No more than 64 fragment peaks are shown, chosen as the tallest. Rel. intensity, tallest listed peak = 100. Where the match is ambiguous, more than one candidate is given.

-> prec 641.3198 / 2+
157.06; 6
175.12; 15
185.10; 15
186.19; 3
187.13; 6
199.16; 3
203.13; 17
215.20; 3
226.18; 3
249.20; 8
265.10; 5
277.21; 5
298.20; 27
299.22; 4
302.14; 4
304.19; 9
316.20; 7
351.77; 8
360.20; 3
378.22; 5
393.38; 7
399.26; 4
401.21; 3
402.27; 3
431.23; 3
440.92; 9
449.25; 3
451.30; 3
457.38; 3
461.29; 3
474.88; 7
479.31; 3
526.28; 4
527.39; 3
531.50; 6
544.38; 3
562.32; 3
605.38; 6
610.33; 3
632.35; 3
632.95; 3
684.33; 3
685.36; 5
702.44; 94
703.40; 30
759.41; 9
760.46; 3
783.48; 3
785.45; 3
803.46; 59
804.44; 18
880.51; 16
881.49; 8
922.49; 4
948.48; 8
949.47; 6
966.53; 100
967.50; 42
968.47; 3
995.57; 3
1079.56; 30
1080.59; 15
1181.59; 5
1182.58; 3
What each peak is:
304.19 y2
605.38 y5
702.44 y6
351.77 y6²⁺
803.46 y7
402.27 y7²⁺
966.53 y8
1079.56 y9
203.13 b2
316.20 b3
479.31 b4
157.06 y1-H2O
684.33 y6-H2O
685.36 y6-NH3
785.45 y7-H2O
948.48 y8-H2O
185.10 b2-H2O
298.20 b3-H2O
461.29 b4-H2O
562.32 b5-H2O
451.30 a4
175.12 y1 or a2
632.35 precursor-H2O²⁺
703.40 y6 isotope
804.44 y7 isotope
967.50 y8 isotope
1080.59 y9 isotope
Best candidate: TTIYTPTAEER 0.99
Calculated mass: 1280.6248 Da
Precursor error: +0.2 ppm
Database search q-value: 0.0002
Residues the ladder does not order: T7-E9, E10-R11

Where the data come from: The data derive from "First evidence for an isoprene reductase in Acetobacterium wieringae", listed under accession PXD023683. Experimental condition: organism: enrichment culture (Acetobacterium wieringae and Comamonas sp.); material: cells; medium: H2/bicarbonate minimal medium; treatment: no isoprene; time: 10 days. Protease used: trypsin. Spectra were acquired by HCD fragmentation; the instrument was Orbitrap Fusion Lumos. MS2 resolution: low (0.5 m/z tolerance).